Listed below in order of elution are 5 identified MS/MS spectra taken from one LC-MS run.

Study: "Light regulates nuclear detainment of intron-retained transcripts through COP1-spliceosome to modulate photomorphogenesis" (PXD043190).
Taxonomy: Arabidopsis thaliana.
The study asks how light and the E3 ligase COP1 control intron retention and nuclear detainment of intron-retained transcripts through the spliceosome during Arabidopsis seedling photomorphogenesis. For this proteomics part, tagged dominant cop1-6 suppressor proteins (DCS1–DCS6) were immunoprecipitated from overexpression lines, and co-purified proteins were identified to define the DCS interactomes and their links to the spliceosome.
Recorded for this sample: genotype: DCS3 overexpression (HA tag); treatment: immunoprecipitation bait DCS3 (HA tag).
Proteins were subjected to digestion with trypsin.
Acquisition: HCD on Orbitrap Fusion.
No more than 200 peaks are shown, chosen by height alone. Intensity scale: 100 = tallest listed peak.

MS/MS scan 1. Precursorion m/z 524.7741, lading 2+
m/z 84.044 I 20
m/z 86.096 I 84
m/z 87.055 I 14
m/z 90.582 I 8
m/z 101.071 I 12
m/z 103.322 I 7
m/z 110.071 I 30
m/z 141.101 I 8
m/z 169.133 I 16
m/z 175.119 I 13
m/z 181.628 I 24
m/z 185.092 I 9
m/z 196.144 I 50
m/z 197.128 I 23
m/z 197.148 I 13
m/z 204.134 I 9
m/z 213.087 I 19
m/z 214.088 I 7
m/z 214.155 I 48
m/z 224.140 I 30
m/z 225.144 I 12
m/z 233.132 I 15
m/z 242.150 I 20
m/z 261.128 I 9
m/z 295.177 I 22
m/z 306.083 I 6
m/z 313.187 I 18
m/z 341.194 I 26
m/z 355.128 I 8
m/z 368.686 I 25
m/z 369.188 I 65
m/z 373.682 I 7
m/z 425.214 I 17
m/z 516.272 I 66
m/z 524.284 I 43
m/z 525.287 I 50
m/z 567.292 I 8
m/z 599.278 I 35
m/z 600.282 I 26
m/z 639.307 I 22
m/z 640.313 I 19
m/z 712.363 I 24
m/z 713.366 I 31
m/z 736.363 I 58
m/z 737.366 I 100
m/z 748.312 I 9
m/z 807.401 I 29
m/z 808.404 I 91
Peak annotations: 175.119 = y1 +R | 425.214 = y3 +SY | 639.307 = y5 +DV | 736.363 = y6 +P | 368.686 = y6^2 | 807.401 = y7 +A | 242.150 = b2 +QL | 313.187 = b3 +A | 224.140 = b2-H2O | 295.177 = b3-H2O | 101.071 = a1 | 214.155 = a2 | 84.044 = Q-NH3 immonium | 86.096 = L/I immonium | 640.313 = y5 M+1
Top hit: QLAPDVSYR
Confidence: high, 99%
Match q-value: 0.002; Stretches of unproven order: Q1-L2, D5-V6, S7-Y8

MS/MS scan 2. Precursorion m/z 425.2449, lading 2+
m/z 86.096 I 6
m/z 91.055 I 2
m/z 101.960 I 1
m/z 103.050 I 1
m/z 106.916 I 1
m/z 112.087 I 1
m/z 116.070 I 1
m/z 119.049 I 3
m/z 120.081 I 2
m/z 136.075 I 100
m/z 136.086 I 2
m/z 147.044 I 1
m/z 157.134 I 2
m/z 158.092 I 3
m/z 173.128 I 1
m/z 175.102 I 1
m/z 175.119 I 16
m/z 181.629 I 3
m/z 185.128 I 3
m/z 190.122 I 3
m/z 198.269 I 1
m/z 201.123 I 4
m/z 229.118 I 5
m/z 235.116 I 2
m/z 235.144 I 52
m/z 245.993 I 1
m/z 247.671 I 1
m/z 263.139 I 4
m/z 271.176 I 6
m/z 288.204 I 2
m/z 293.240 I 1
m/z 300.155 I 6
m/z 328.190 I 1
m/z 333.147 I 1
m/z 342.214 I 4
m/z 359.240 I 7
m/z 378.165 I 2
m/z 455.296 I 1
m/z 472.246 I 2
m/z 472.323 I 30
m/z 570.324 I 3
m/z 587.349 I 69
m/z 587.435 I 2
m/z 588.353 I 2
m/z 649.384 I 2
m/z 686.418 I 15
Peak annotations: 175.119 = y1 +R | 288.204 = y2 +L | 359.240 = y3 +A | 472.323 = y4 +L | 587.349 = y5 +D | 686.418 = y6 +V | 263.139 = b2 +YV | 378.165 = b3 +D | 158.092 = y1-NH3 | 271.176 = y2-NH3 | 342.214 = y3-NH3 | 455.296 = y4-NH3 | 570.324 = y5-NH3 | 235.144 = a2 | 157.134 = LA-CO internal | 185.128 = LA internal | 201.123 = DL-CO internal | 229.118 = DL internal | 300.155 = DLA internal | 86.096 = L/I immonium | 112.087 = R-NH3 immonium | 136.075 = Y immonium | 588.353 = y5 M+1
Top hit: YVDLALR
Confidence: high, 99%
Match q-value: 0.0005; Stretches of unproven order: none

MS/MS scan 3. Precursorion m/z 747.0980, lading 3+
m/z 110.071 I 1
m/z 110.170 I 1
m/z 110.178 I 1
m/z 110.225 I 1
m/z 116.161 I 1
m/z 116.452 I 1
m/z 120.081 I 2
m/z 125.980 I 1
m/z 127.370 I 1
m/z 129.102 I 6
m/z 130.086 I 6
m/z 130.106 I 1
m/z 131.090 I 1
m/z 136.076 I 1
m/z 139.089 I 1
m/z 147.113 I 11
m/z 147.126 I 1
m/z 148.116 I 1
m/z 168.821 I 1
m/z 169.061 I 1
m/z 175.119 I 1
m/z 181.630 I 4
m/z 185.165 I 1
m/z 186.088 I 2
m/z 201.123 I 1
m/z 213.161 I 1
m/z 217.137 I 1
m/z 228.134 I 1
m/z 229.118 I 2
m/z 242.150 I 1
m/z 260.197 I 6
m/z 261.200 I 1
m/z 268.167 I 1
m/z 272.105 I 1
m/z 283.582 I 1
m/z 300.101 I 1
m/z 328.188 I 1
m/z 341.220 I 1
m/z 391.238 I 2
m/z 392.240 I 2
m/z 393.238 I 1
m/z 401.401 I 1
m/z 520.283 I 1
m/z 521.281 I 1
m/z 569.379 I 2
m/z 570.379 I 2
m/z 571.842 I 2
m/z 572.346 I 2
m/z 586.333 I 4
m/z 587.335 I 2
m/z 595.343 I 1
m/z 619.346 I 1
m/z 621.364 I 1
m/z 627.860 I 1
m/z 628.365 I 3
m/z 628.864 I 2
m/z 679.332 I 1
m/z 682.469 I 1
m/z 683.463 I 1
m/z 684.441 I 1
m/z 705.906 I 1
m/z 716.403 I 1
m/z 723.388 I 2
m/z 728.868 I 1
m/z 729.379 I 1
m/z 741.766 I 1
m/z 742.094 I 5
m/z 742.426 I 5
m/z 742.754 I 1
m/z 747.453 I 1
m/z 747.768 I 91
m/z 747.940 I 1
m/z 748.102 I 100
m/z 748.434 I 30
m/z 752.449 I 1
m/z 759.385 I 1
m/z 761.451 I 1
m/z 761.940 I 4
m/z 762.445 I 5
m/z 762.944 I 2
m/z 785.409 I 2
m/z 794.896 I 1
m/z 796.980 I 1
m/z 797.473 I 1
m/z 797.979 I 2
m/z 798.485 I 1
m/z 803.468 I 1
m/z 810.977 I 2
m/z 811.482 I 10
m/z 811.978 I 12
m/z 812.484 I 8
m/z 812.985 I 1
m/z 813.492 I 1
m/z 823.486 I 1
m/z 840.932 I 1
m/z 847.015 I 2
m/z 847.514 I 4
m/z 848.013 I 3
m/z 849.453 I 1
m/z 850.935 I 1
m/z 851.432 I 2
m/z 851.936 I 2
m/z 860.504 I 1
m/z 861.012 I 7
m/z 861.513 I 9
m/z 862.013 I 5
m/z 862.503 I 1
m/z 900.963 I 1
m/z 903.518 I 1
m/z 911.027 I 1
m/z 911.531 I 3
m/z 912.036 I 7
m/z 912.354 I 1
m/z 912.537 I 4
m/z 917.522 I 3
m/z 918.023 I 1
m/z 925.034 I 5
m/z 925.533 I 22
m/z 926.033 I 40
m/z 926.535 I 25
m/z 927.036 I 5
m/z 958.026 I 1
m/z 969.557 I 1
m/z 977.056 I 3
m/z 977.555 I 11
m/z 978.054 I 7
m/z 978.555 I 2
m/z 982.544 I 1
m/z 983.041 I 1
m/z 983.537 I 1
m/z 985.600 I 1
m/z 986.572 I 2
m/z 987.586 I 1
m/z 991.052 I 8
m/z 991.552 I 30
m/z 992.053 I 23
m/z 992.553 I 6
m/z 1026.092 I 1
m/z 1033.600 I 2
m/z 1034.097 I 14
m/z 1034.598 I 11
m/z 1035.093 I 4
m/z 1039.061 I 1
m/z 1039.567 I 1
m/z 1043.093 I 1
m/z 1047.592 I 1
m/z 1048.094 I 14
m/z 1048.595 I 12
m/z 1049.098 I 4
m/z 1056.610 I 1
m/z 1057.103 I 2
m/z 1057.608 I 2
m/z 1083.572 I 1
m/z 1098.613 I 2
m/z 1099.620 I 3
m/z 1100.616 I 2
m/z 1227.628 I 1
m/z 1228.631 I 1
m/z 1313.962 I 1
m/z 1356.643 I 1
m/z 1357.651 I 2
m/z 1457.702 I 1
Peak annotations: 147.113 = y1 +K | 260.197 = y2 +I | 391.238 = y3 +M | 520.283 = y4 +E | 619.346 = y5 +V | 628.365 = y17^3 | 569.379 = b5 | 682.469 = b6 +I | 1098.613 = b10 | 627.860 = b11^2 +R | 761.451 = b14^2 +PGL | 810.977 = b15^2 +V | 860.504 = b16^2 +V | 925.034 = b17^2 +E | 129.102 = y1-H2O | 130.086 = y1-NH3 | 705.906 = y13-H2O^2 | 1033.600 = y19-NH3^2 | 752.449 = b14-H2O^2 | 130.106 = y1-H2O M+1 | 131.090 = y1-NH3 M+1 | 148.116 = y1 M+1 | 261.200 = y2 M+1
Top hit: RSLLVIETADRPGLVVEMIK
Confidence: fairly high, 90%
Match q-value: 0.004; Stretches of unproven order: R1-L3, L4-V5, E7-D10, P12-L14

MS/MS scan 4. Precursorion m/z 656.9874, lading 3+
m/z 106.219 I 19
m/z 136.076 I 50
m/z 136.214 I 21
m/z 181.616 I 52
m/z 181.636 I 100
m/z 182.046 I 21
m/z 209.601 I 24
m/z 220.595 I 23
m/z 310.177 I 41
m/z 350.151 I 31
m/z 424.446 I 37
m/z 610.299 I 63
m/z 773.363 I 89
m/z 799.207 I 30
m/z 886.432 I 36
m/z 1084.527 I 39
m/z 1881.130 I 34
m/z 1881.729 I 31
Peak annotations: 310.177 = y2 +YK | 610.299 = y4 +WN | 773.363 = y5 +Y | 886.432 = y6 +L | 136.076 = Y immonium
Top hit: LPANVAAGMEELYWNYK
Confidence: fairly high, 90%
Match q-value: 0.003; Stretches of unproven order: L1-E11, W14-N15, Y16-K17

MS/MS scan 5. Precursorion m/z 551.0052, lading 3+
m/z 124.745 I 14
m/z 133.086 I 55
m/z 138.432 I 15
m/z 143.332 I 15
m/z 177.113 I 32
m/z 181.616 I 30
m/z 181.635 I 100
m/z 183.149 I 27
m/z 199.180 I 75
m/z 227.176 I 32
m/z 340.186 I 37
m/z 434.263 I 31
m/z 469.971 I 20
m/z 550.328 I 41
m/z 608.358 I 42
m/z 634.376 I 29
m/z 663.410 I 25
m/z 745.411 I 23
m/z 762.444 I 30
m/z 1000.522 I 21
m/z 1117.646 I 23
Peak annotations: 434.263 = y4 | 634.376 = y6 +SI | 762.444 = y7 +Q | 1117.646 = y10 +ELL | 227.176 = b2 +LL | 663.410 = b6 | 745.411 = y7-NH3 | 199.180 = a2 | 340.186 = LPE internal | 550.328 = PLPEL internal
Top hit: LLPLPELLQSISSIK
Confidence: fairly high, 90%
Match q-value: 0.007; Stretches of unproven order: P3-P5, S10-I11, S12-K15